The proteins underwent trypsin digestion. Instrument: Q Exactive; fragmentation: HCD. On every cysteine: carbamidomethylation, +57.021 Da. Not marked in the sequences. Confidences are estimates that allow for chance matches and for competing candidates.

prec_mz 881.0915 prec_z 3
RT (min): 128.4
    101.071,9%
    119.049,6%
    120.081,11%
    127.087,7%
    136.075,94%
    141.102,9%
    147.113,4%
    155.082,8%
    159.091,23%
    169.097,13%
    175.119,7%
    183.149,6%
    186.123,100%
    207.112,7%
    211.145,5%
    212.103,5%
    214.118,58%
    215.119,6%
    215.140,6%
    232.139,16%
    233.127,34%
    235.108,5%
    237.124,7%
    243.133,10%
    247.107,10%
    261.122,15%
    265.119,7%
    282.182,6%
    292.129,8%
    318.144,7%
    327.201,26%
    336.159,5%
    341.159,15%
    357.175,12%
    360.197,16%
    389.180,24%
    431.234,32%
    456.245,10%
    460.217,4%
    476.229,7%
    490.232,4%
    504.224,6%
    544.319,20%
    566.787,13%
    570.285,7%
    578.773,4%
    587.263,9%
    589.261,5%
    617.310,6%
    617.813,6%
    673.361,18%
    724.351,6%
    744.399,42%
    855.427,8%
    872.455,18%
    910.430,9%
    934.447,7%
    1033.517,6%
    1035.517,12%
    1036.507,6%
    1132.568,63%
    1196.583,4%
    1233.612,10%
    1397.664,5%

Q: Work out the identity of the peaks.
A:
  101.071 Q immonium
  127.087 int PG-CO
  136.075 Y immonium
  155.082 int PG
  159.091 W immonium
  175.119 y1
  186.123 a2
  207.112 int AY-CO
  212.103 int NP
  214.118 b2
  215.119 b2 isotope
  215.140 int LE-CO
  232.139 y2
  233.127 int PY-CO
  235.108 int AY
  237.124 int YT-CO
  243.133 int LE
  247.107 int YT-H2O
  261.122 int PY
  265.119 int YT
  292.129 int YQ
  327.201 b3
  341.159 int PGW
  357.175 int LEN
  360.197 y3
  389.180 int PYQ
  431.234 y4
  456.245 b4
  460.217 int PYQA
  504.224 int PGWY
  544.319 y5
  566.787 y10++
  570.285 b5
  589.261 int PYQAE
  617.310 y11++
  617.813 y11++ isotope
  673.361 y6
  724.351 b7
  744.399 y7
  855.427 y8-NH3
  872.455 y8
  910.430 b8
  1035.517 y9
  1132.568 y10
  1233.612 y11

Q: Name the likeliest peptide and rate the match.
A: NVLENPGWYTAYTPYQAEIAQGR
Assignment confidence: very high, 99%

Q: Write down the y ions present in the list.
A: y1, y2, y3, y4, y5, y6, y7, y8, y9, y10 and y11.